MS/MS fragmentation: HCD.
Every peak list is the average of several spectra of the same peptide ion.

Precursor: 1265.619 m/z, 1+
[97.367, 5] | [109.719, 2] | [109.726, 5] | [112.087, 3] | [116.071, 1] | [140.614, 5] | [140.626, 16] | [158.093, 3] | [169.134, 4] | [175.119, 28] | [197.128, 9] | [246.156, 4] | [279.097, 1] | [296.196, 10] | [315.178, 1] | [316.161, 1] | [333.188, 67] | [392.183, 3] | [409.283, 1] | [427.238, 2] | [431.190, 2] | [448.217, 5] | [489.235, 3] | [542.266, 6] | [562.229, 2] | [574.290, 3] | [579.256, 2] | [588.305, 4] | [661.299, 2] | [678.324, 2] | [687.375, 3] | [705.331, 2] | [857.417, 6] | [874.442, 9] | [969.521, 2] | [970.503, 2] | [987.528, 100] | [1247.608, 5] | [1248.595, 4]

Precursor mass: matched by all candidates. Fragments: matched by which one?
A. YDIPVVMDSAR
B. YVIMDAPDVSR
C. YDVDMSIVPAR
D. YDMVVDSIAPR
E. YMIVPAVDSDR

The answer is A.

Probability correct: 99%
Peaks accounted for: 112.087 Imm-R-NH3 | 169.134 int. PV-CO | 175.119 y1 | 197.128 int. PV | 246.156 y2 | 279.097 b2 | 296.196 int. PVV | 315.178 y3-H2O | 333.188 y3 | 392.183 b3 | 409.283 int. IPVV | 427.238 int. PVVM | 448.217 y4 | 489.235 b4 | 542.266 int. PVVMD | 562.229 y5-NH3 | 579.256 y5 | 588.305 b5 | 661.299 y6-NH3 | 678.324 y6 | 687.375 b6 | 857.417 y8-NH3 | 874.442 y8 | 969.521 y9-H2O | 970.503 y9-NH3 | 987.528 y9 | 1247.608 parent-H2O | 1248.595 parent-NH3